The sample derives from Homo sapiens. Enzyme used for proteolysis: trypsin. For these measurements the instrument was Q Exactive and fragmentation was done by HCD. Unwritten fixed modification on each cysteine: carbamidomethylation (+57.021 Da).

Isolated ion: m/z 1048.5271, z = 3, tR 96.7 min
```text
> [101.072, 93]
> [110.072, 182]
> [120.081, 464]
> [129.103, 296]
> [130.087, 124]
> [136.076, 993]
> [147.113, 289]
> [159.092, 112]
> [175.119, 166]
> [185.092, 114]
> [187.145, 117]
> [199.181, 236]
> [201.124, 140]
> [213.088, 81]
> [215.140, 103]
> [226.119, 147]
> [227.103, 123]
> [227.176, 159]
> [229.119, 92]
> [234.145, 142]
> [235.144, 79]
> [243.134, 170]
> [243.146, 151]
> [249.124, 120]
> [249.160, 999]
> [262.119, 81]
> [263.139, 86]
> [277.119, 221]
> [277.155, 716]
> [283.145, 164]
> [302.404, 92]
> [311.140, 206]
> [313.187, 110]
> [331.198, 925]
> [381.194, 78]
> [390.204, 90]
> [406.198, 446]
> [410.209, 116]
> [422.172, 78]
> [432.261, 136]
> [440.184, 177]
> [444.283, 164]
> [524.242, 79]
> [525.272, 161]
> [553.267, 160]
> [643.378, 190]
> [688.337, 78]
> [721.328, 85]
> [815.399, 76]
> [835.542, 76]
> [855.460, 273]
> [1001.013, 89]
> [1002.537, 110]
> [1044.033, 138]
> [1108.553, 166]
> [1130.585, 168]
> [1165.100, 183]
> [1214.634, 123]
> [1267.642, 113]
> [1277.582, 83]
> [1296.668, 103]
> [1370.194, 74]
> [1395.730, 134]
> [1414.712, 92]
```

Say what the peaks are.
147.113: y1 | 234.145: y2 | 331.198: y3 | 444.283: y4 | 643.378: y6 | 855.460: y8 | 1002.537: y9 | 1130.585: y11 | 1267.642: y12 | 1414.712: y13 | 1044.033: y18²⁺ | 1108.553: y19²⁺ | 1165.100: y20²⁺ | 1214.634: y21²⁺ | 277.155: b2 | 406.198: b3 | 553.267: b4 | 815.399: b6 | 129.103: y1-H2O | 130.087: y1-NH3 | 313.187: y3-H2O | 249.160: a2 | 525.272: a4 | 185.092: int. PS | 187.145: int. LT-CO | 213.088: int. PD | 215.140: int. LT | 235.144: int. YV-CO | 243.134: int. LE | 249.124: int. EF-CO | 263.139: int. YV | 277.119: int. EF | 283.145: int. FY-CO | 311.140: int. FY | 390.204: int. LEF | 410.209: int. FYV | 422.172: int. EFY-H2O | 440.184: int. EFY | 101.072: immonium Q | 110.072: immonium H | 120.081: immonium F | 136.076: immonium Y

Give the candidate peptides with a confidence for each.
{"YLEFYVLESK[GG]LTEFHGAFPDAQLPSK": 0.99}